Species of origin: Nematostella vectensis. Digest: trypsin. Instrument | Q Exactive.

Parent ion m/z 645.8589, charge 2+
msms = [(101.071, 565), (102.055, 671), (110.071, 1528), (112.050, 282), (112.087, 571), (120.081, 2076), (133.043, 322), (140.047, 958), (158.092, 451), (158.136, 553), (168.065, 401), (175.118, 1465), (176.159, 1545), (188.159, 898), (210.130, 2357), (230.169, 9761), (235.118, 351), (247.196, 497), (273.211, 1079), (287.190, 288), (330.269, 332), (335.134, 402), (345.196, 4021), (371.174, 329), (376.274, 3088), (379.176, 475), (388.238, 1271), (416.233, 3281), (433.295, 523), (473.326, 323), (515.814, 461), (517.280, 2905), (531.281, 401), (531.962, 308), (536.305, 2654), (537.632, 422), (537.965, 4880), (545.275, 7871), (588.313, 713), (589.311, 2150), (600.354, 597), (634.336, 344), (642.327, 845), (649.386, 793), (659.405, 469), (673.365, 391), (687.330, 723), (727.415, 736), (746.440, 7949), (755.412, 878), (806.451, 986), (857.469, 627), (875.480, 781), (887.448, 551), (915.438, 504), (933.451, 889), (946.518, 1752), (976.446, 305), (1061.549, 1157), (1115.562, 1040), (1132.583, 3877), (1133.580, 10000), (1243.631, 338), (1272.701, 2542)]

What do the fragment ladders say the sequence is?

Precursor: m/z 645.8589; charge: 2+; neutral mass: 1289.703 Da.

y series from the C-terminal end, starting value H2O + H+ (19.018):
y1 376.274: +357.256 = K(+229.16)
y2 536.305: +160.031 = C(+57.02)
y3 649.386: +113.081 = L/I
y4 746.440: +97.054 = P
y5 875.480: +129.040 = E
y6 946.518: +71.038 = A
How far from the last y ion to MH+? 344.19 = D with the terminal +229.16

b ladder from the N-terminus, baseline proton = 1.007:
b1 345.196: +344.189 = D with the terminal +229.16
b2 416.233: +71.037 = A
b3 545.275: +129.042 = E
b4 642.327: +97.052 = P
b5 755.412: +113.085 = L/I
b6 915.438: +160.026 = C(+57.02)
Difference between MH+ less water and the last b ion: 357.26 = K(+229.16)

For the matched peptide, (+229.16)-DAEPLC(+57.02)K(+229.16), the calculated mass is 1289.706 Da. The ladders do not distinguish L from I.

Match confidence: secure
Assigned peaks:
cleaved tag 230.169
y4 746.440
b3 545.275
b1 345.196
b2 416.233
y1 376.274
a3 517.280
y2 536.305
y6 946.518
a2 388.238
b5 755.412
b4 642.327
y3 649.386
y5 875.480
a5 727.415
immonium E 102.055
y5-H2O 857.469
a6 887.448
b6 915.438
int. PLC(+57.02) 371.174
immonium C(cam) 133.043